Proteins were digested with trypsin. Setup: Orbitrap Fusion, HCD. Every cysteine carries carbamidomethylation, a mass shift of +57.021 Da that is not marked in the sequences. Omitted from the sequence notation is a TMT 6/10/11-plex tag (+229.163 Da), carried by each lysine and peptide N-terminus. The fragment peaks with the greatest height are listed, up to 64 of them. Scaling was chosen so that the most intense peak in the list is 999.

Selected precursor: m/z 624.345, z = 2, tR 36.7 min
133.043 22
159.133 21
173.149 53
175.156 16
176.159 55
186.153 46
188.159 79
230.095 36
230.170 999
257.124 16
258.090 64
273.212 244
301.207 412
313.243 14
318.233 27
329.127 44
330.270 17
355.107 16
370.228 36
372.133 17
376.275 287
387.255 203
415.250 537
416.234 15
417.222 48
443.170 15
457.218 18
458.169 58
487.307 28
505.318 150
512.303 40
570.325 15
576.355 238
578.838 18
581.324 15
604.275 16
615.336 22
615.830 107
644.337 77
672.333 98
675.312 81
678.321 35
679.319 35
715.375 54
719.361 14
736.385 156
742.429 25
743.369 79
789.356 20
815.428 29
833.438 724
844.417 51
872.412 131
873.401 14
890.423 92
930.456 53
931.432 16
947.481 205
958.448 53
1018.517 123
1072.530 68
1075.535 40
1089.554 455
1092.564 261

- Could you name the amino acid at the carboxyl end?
  Lysine, K.

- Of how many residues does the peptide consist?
  Its length is 7 residues.

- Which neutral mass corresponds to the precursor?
  Multiplying (m/z − 1.00728) by 2 gives a neutral mass of 1246.675 Da.

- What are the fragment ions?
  {"376.275": "y1+ +K", "505.318": "y2+ +E", "576.355": "y3+ +A", "736.385": "y4+ +C", "833.438": "y5+ +P", "417.222": "y5++", "947.481": "y6+ +N", "301.207": "b1+ +A", "415.250": "b2+ +N", "512.303": "b3+ +P", "672.333": "b4+ +C", "743.369": "b5+ +A", "872.412": "b6+ +E", "487.307": "y2-H2O+", "719.361": "y4-NH3+", "815.428": "y5-H2O+", "930.456": "y6-NH3+", "273.212": "a1+", "387.255": "a2+", "644.337": "a4+", "715.375": "a5+", "844.417": "a6+", "615.336": "precursor-H2O++", "615.830": "precursor-NH3++", "230.095": "int. PC-CO", "258.090": "int. PC", "329.127": "int. PCA", "372.133": "int. NPC", "443.170": "int. NPCA", "458.169": "int. PCAE", "133.043": "immonium C(cam)", "230.170": "tag ion"}

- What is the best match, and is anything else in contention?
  {"ANPCAEK": "99%"}

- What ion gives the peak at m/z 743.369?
  Ion: b5+. m/z: 743.369. Corresponds to the first 5 residues (ANPCA), charge 1+.

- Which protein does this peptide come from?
  Dumpy, isoform Q (dpy, M9PB30), residues 835 to 841.